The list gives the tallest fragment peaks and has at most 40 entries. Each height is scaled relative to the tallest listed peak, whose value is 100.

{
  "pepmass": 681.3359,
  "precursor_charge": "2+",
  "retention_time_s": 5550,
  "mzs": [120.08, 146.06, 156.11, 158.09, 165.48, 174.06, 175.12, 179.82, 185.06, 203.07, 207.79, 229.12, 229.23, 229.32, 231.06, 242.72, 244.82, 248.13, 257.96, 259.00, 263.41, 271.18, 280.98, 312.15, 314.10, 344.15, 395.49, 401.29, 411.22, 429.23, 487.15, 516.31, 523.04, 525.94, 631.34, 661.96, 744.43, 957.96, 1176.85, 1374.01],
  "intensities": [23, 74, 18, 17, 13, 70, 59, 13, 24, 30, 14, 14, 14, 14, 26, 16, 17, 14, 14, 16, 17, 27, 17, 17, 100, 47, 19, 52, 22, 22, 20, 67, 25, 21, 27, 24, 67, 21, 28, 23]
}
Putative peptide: (ac)-MDDTLLDDIIR
Posterior probability: 99%
Mods: acetylation on the N-terminus | Formula: C57H96N14O22S | Monoisotopic mass: 1360.6544 Da | Bond coverage: 6 of 10 | Protein match: Serine/threonine-protein phosphatase (KIW84_070810, A0A9D4VIH4) | Precursor neutral mass: 1360.657 Da | Order taken from the database: D2-L5
Peak annotations:
* 146.06 = a1
* 174.06 = b1
* 744.43 = y6
* 516.31 = y4
* 175.12 = y1
* 401.29 = y3
* 344.15 = LDD internal
* 203.07 = DD-CO internal
* 271.18 = y2-NH3
* 631.34 = y5
* 231.06 = DD internal
* 487.15 = b4-H2O
* 158.09 = y1-NH3
* 229.12 = LD internal

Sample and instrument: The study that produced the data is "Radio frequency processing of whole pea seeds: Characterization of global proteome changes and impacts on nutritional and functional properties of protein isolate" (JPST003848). The sample was taken from Lathyrus oleraceus subsp. oleraceus. Sample conditions: material: seed protein isolate. Digestion enzyme: trypsin. The measurements used Q Exactive as the mass spectrometer and HCD for fragmentation.